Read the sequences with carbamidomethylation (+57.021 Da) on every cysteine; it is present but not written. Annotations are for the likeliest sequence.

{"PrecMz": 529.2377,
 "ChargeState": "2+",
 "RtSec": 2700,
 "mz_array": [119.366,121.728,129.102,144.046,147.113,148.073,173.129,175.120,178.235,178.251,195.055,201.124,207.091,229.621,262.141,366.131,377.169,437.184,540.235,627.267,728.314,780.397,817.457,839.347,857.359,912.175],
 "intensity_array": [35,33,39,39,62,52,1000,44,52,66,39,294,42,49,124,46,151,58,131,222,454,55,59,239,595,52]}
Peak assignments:
147.113	y1
262.141	y2
377.169	y3
540.235	y4
627.267	y5
728.314	y6
857.359	y7
201.124	b2
129.102	y1-H2O
839.347	y7-H2O
173.129	a2
366.131	internal SYD
Interpretation: SLETSYDDK (99%)
Modifications: none
Mass error: -0.3 ppm
Matched intensity: 83%
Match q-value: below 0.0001
Source protein: Puromycin-sensitive aminopeptidase (pam-1, Q4TT88)
Location: 143-151
Protein's organism: Caenorhabditis elegans
Neutral mass: 1056.461 Da
Residues whose order the peaks leave open: S1-L2

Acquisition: The sample under study is from Caenorhabditis elegans. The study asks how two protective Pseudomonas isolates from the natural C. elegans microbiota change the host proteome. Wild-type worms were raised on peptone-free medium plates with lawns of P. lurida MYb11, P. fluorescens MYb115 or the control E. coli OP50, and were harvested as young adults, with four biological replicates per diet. Conditions of this sample: material: whole body; genotype: wild type; treatment: Pseudomonas lurida MYb11; time: 12 h post L4 (young adult); medium: peptone-free medium plates. Protease for the digest: trypsin. Instrument = Orbitrap Fusion Lumos; fragmentation = HCD.